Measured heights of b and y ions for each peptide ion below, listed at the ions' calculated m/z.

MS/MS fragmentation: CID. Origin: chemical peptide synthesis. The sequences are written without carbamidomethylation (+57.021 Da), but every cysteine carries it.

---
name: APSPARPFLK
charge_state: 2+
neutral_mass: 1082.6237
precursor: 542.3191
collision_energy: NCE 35
peakList:
  169.097: 64  # b2+
  256.129: 110  # b3+
  260.197: 45  # y2+
  290.664: 3  # b6++
  339.190: 2  # b7++
  353.182: 8  # b4+
  366.232: 2  # y6++
  407.265: 11  # y3+
  414.758: 680  # y7++
  424.219: 24  # b5+
  458.274: 822  # y8++
  469.266: 186  # b9++
  504.318: 166  # y4+
  506.801: 999  # y9++
  580.320: 151  # b6+
  660.419: 50  # y5+
  677.373: 11  # b7+
  731.456: 47  # y6+
  824.441: 112  # b8+
  828.509: 711  # y7+
  915.541: 482  # y8+
  937.525: 474  # b9+
  1012.594: 22  # y9+

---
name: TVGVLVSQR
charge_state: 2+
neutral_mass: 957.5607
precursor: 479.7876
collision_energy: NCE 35
peakList:
  175.119: 15  # y1+
  201.123: 241  # b2+
  258.145: 71  # b3+
  301.685: 5  # y5++
  303.178: 48  # y2+
  351.219: 1  # y6++
  357.213: 254  # b4+
  379.730: 56  # y7++
  390.210: 264  # y3+
  429.264: 15  # y8++
  470.297: 263  # b5+
  489.278: 291  # y4+
  569.366: 119  # b6+
  602.362: 600  # y5+
  656.398: 24  # b7+
  701.430: 40  # y6+
  758.452: 999  # y7+
  784.456: 21  # b8+
  857.520: 2  # y8+

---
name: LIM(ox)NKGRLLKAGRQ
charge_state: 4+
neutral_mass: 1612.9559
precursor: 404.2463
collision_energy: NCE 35
peakList:
  147.076: 8  # y1+
  152.092: 1  # y2++
  187.115: 1  # y5+++
  216.122: 31  # y4++
  227.175: 30  # b2+
  262.505: 4  # y7+++
  277.162: 2  # b7+++
  280.169: 5  # y5++
  303.178: 3  # y2+
  314.538: 1  # y8+++
  333.545: 13  # y9+++
  336.711: 2  # y6++
  337.189: 2  # b6++
  352.551: 3  # b9+++
  360.199: 52  # y3+
  374.211: 11  # b3+
  376.244: 80  # y10+++
  393.253: 21  # y7++
  395.250: 72  # b10+++
  414.258: 31  # y11+++
  415.239: 16  # b7++
  418.929: 15  # b11+++
  431.236: 53  # y4+
  437.936: 5  # b12+++
  463.270: 999  # y12+++
  471.304: 7  # y8++
  471.781: 7  # b8++
  488.254: 4  # b4+
  489.970: 12  # b13+++
  499.815: 34  # y9++
  528.323: 14  # b9++
  559.331: 9  # y5+
  563.862: 13  # y10++
  592.371: 55  # b10++
  616.349: 2  # b5+
  620.883: 9  # y11++
  672.415: 1  # y6+
  673.370: 1  # b6+
  694.401: 1  # y12++
  734.451: 1  # b13++
  750.943: 1  # y13++
  785.499: 1  # y7+
  829.471: 3  # b7+
  941.600: 1  # y8+
  942.555: 1  # b8+
  1055.639: 1  # b9+

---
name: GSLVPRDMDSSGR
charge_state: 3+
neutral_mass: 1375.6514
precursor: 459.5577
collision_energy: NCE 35
peakList:
  145.061: 10  # b2+
  160.090: 1  # y3++
  175.119: 4  # y1+
  232.140: 4  # y2+
  258.145: 79  # b3+
  261.119: 3  # y5++
  305.687: 2  # b6++
  319.172: 6  # y3+
  357.213: 281  # b4+
  363.201: 1  # b7++
  384.153: 7  # y7++
  406.204: 21  # y4+
  428.721: 81  # b8++
  454.266: 3  # b5+
  462.204: 1  # y8++
  486.234: 15  # b9++
  510.730: 999  # y9++
  521.231: 22  # y5+
  529.750: 9  # b10++
  560.264: 236  # y10++
  610.367: 2  # b6+
  616.806: 236  # y11++
  652.272: 5  # y6+
  660.322: 8  # y12++
  725.394: 2  # b7+
  767.299: 1  # y7+
  856.435: 1  # b8+
  923.400: 2  # y8+
  971.461: 1  # b9+
  1020.453: 1  # y9+

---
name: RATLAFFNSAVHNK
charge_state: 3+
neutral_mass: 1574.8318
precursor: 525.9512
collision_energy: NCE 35
peakList:
  147.113: 1  # y1+
  165.100: 1  # b3++
  228.146: 21  # b2+
  249.145: 15  # y4++
  257.161: 14  # b5++
  261.156: 148  # y2+
  284.664: 33  # y5++
  328.180: 81  # y6++
  329.193: 24  # b3+
  385.201: 127  # y7++
  398.215: 198  # y3+
  404.229: 56  # b7++
  442.277: 84  # b4+
  458.735: 206  # y8++
  461.251: 29  # b8++
  497.283: 390  # y4+
  504.767: 340  # b9++
  513.314: 539  # b5+
  532.270: 24  # y9++
  540.285: 31  # b10++
  568.320: 276  # y5+
  589.819: 55  # b11++
  624.330: 13  # y11++
  655.352: 400  # y6+
  658.349: 364  # b12++
  660.383: 999  # b6+
  674.854: 66  # y12++
  710.373: 48  # y13++
  715.370: 209  # b13++
  769.395: 418  # y7+
  807.451: 280  # b7+
  916.464: 79  # y8+
  921.494: 74  # b8+
  1008.526: 18  # b9+
  1063.532: 14  # y9+
  1079.563: 43  # b10+
  1134.569: 1  # y10+
  1178.632: 54  # b11+
  1247.653: 1  # y11+

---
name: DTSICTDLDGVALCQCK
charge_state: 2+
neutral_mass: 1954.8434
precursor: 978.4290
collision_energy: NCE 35
peakList:
  304.114: 5  # b3+
  307.143: 30  # y2+
  417.198: 41  # b4+
  435.202: 39  # y3+
  468.225: 4  # y8++
  525.739: 4  # y9++
  577.229: 50  # b5+
  582.281: 2  # y10++
  595.233: 411  # y4+
  639.794: 3  # y11++
  678.276: 21  # b6+
  690.318: 12  # y12++
  708.317: 349  # y5+
  770.334: 87  # y13++
  779.354: 999  # y6+
  793.303: 51  # b7+
  826.876: 94  # y14++
  870.392: 62  # y15++
  878.422: 86  # y7+
  906.387: 94  # b8+
  920.916: 13  # y16++
  935.444: 387  # y8+
  1021.414: 102  # b9+
  1050.471: 335  # y9+
  1078.436: 35  # b10+
  1163.555: 125  # y10+
  1177.504: 327  # b11+
  1248.541: 122  # b12+
  1278.582: 154  # y11+
  1361.625: 165  # b13+
  1379.629: 146  # y12+
  1521.656: 62  # b14+
  1539.660: 213  # y13+
  1649.715: 20  # b15+
  1652.744: 4  # y14+
  1739.776: 2  # y15+
  1809.745: 18  # b16+

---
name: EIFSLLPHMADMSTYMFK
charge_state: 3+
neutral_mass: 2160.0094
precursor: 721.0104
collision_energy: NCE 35
peakList:
  213.114: 6  # y3++
  243.134: 29  # b2+
  294.181: 11  # y2+
  345.170: 9  # y5++
  390.202: 27  # b3+
  425.222: 35  # y3+
  454.206: 11  # y7++
  477.234: 15  # b4+
  511.720: 19  # y8++
  547.238: 3  # y9++
  570.299: 19  # b10++
  588.285: 318  # y4+
  590.318: 59  # b5+
  612.759: 23  # y10++
  681.288: 65  # y11++
  689.333: 56  # y5+
  693.333: 212  # b12++
  703.403: 251  # b6+
  729.814: 379  # y12++
  776.365: 68  # y6+
  786.356: 999  # y13++
  787.373: 198  # b14++
  842.898: 327  # y14++
  868.905: 8  # b15++
  886.414: 376  # y15++
  907.405: 43  # y7+
  934.425: 15  # b16++
  937.514: 16  # b8+
  959.949: 530  # y16++
  1016.491: 18  # y17++
  1022.432: 117  # y8+
  1068.555: 8  # b9+
  1093.469: 24  # y9+
  1139.592: 12  # b10+
  1224.510: 157  # y10+
  1254.619: 10  # b11+
  1458.621: 5  # y12+

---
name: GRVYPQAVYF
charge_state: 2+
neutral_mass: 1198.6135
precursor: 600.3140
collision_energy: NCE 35
peakList:
  214.130: 1  # b2+
  287.161: 1  # b5++
  313.198: 13  # b3+
  329.150: 611  # y2+
  351.190: 2  # b6++
  386.709: 42  # b7++
  428.218: 32  # y3+
  436.243: 283  # b8++
  476.262: 103  # b4+
  499.255: 23  # y4+
  517.775: 999  # b9++
  571.803: 42  # y9++
  573.314: 12  # b5+
  627.314: 7  # y5+
  701.373: 35  # b6+
  724.366: 84  # y6+
  772.410: 74  # b7+
  871.478: 969  # b8+
  887.430: 9  # y7+
  986.498: 2  # y8+
  1034.542: 76  # b9+

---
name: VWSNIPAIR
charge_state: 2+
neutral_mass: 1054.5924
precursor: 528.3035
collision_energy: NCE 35
peakList:
  175.119: 19  # y1+
  286.155: 367  # b2+
  288.203: 7  # y2+
  342.214: 1  # y6++
  359.240: 13  # y3+
  373.187: 45  # b3+
  385.730: 3  # y7++
  456.293: 659  # y4+
  478.769: 107  # y8++
  487.230: 25  # b4+
  569.377: 59  # y5+
  600.314: 315  # b5+
  683.420: 105  # y6+
  697.367: 8  # b6+
  768.404: 5  # b7+
  770.452: 999  # y7+
  881.488: 43  # b8+
  956.531: 11  # y8+

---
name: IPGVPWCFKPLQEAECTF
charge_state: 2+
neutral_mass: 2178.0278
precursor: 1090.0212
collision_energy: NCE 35
peakList:
  367.234: 51  # b4+
  427.165: 49  # y3+
  464.287: 29  # b5+
  543.284: 38  # b9++
  556.207: 33  # y4+
  627.244: 38  # y5+
  648.352: 26  # b11++
  650.366: 59  # b6+
  685.326: 46  # y11++
  712.381: 15  # b12++
  756.287: 57  # y6+
  765.342: 47  # y12++
  810.397: 68  # b7+
  812.421: 36  # b14++
  858.381: 57  # y13++
  876.943: 70  # b15++
  884.345: 165  # y7+
  906.908: 514  # y14++
  956.442: 64  # y15++
  957.465: 255  # b8+
  997.430: 186  # y8+
  1007.482: 205  # b17++
  1033.479: 999  # y17++
  1094.482: 49  # y9+
  1182.613: 28  # b10+
  1222.577: 117  # y10+
  1295.697: 93  # b11+
  1369.646: 60  # y11+
  1423.755: 77  # b12+
  1529.676: 81  # y12+
  1552.798: 51  # b13+
  1623.835: 74  # b14+
  1715.756: 27  # y13+
  1752.878: 57  # b15+
  1812.808: 370  # y14+
  1911.877: 5  # y15+
  1912.908: 4  # b16+
  1968.898: 26  # y16+

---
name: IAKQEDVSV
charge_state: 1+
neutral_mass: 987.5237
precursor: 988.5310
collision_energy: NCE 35
peakList:
  304.187: 1  # y3+
  313.223: 14  # b3+
  441.282: 92  # b4+
  548.256: 4  # y5+
  570.325: 114  # b5+
  676.315: 54  # y6+
  685.352: 250  # b6+
  784.420: 999  # b7+
  804.410: 238  # y7+
  871.452: 382  # b8+
  875.447: 22  # y8+